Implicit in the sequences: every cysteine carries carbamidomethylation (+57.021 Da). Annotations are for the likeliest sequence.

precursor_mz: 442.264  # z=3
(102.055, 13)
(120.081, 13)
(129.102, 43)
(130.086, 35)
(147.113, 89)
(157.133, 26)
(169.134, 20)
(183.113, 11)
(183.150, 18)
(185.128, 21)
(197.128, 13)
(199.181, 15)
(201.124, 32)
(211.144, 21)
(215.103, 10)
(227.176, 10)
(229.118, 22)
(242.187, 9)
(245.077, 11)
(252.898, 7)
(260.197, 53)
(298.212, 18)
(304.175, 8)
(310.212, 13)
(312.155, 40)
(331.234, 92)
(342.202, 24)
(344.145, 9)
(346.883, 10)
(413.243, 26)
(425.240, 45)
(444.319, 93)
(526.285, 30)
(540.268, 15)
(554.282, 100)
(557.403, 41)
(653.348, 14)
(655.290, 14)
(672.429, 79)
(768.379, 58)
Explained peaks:
- 147.113: y1
- 260.197: y2
- 331.234: y3
- 444.319: y4
- 557.403: y5
- 672.429: y6
- 211.144: b2
- 310.212: b3
- 425.240: b4
- 554.282: b5
- 653.348: b6
- 768.379: b7
- 129.102: y1-H2O
- 130.086: y1-NH3
- 242.187: y2-H2O
- 183.150: a2
- 526.285: a5
- 157.133: int(LA-CO)
- 169.134: int(PV-CO)
- 185.128: int(LA)
- 197.128: int(PV)
- 199.181: int(LL-CO)
- 201.124: int(EV-CO)
- 215.103: int(VD)
- 227.176: int(LL)
- 229.118: int(EV)
- 245.077: int(DE)
- 298.212: int(LLA)
- 312.155: int(PVD)
- 342.202: int(DLL)
- 344.145: int(VDE)
- 413.243: int(DLLA)
- 540.268: int(PVDEV)
- 655.290: int(PVDEVD)
- 102.055: imm. E
Peptide candidates: {"LPVDEVDLLALK": 0.90, "PLVDEVDLLALK": 0.05}
The order of two neighbouring residues is in doubt.
Modifications: none
Monoisotopic mass: 1323.7650 Da
Matched intensity: 96%
Bond coverage: 10 of 11
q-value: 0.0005
Protein: Large ribosomal subunit protein uL15 (rplO, Q2SU46)
Residues: 85-96
Taxon: Burkholderia thailandensis
Stretches of unproven order: L1-P2

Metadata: The study covers Homo sapiens and Burkholderia thailandensis. Click reaction with biotin-alkyne and streptavidin enrichment; short SDS-PAGE lane cut into 10 bands, in-gel trypsin digestion; nanoLC C18 coupled to Q Exactive, data-dependent top-15, label-free spectral counting. Recorded for this sample: extract: total lysate (input); fraction: gel band 9. Digestion: trypsin. For these measurements the instrument was Q Exactive.